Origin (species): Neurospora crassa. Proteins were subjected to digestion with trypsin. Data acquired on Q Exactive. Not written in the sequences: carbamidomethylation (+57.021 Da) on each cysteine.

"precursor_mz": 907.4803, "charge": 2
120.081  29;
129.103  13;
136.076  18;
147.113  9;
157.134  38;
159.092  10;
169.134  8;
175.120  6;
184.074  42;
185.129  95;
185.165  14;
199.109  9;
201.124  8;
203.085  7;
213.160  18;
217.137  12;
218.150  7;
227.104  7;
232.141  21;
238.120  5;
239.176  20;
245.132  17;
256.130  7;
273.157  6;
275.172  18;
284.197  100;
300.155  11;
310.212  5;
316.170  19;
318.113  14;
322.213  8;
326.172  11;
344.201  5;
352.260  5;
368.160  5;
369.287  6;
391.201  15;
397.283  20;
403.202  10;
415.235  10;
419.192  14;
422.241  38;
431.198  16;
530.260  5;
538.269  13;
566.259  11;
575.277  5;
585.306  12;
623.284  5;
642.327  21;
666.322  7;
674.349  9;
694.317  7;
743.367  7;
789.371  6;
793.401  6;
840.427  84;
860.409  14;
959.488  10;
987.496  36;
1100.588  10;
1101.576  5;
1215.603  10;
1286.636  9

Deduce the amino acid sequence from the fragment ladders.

With a charge of 2+, the precursor at m/z 907.4803 amounts to 1812.946 Da as a neutral molecule.

Reading from the C-terminal end, the y series starts at water plus a proton (19.018):
y1 147.113: +128.095 = K
y2 218.150: +71.037 = A
y3 275.172: +57.022 = G
y4 422.241: +147.069 = F
y5 585.306: +163.065 = Y
y6 642.327: +57.021 = G
y7 743.367: +101.040 = T
y8 840.427: +97.060 = P
y9 987.496: +147.069 = F
y10 1100.588: +113.092 = L/I
y11 1215.603: +115.015 = D
y12 1286.636: +71.033 = A
MH+ - last y ion: 527.32 = a gap, not read here

Stepping through the b ions from the N-terminus, beginning from a proton (1.007):
b2 185.129: +184.122 = a gap, perhaps A + L/I
b3 284.197: +99.068 = V
b4 397.283: +113.086 = L/I

From b 397.283, y 1286.636 and the neutral mass: 131.04 = M

Reading, N- to C-terminus: {184.122}VLMADLFPTGYFGAK (unresolved stretches are given as masses). L = Leu or Ile.

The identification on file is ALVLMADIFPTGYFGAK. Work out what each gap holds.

Gap 184.122 -> AL (184.121)
Total: 1812.948 Da calculated, 1812.946 Da from the precursor.

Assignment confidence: 99%
Assignments: 120.081 immonium F; 129.103 y1-H2O; 136.076 immonium Y; 147.113 y1; 157.134 a2; 185.129 b2; 185.165 int. LV-CO; 199.109 int. PT; 201.124 y2-NH3; 203.085 int. MA; 213.160 int. LV; 217.137 int. LM-CO; 218.150 y2; 238.120 int. PTG-H2O; 245.132 int. LM; 256.130 int. PTG; 275.172 y3; 284.197 b3; 300.155 int. ADI; 316.170 int. LMA; 318.113 int. MAD; 344.201 int. VLM; 368.160 int. GYF; 369.287 a4; 397.283 b4; 415.235 int. VLMA; 419.192 int. PTGY; 422.241 y4; 431.198 int. LMAD; 566.259 int. PTGYF; 585.306 y5; 623.284 int. PTGYFG; 642.327 y6; 743.367 y7; 840.427 y8; 987.496 y9; 1100.588 y10; 1215.603 y11; 1286.636 y12